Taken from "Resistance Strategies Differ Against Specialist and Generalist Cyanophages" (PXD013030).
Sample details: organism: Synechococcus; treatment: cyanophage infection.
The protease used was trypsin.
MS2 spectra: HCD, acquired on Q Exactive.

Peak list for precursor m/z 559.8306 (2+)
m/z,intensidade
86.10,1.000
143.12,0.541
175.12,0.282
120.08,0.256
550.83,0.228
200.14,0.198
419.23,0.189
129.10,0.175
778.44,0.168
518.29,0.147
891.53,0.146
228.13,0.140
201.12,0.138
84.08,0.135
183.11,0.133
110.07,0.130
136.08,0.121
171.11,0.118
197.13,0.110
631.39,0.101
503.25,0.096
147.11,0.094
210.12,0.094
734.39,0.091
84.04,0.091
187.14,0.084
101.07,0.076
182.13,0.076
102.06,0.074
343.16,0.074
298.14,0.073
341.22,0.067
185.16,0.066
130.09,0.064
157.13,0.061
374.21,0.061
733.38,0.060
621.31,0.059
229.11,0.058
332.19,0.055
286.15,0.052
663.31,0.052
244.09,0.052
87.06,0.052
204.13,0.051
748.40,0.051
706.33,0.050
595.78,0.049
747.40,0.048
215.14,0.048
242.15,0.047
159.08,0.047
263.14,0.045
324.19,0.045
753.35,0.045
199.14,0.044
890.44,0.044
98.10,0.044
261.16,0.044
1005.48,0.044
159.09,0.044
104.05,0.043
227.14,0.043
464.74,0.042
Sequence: QVIFLVSGAGK (very high)
Formula: C52H87N13O14
Mass error: -2.6 ppm
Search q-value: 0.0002
Observed mass: 1117.647 Da
Order not shown by the fragments: Q1-V2, G8-A9
Fragment matches: y1 = 147.11; y2 = 204.13; y4 = 332.19; y5 = 419.23; y6 = 518.29; y7 = 631.39; y8 = 778.44; y9 = 891.53; b2 = 228.13; b3 = 341.22; y1-18 = 129.10; y1-17 = 130.09; b2-18 = 210.12; b3-17 = 324.19; a1 = 101.07; a2 = 200.14; prec-18^2+ = 550.83; IF internal = 261.16; Imm-Q-17 = 84.04; Imm-K-17 = 84.08; Imm-L/I = 86.10; Imm-F = 120.08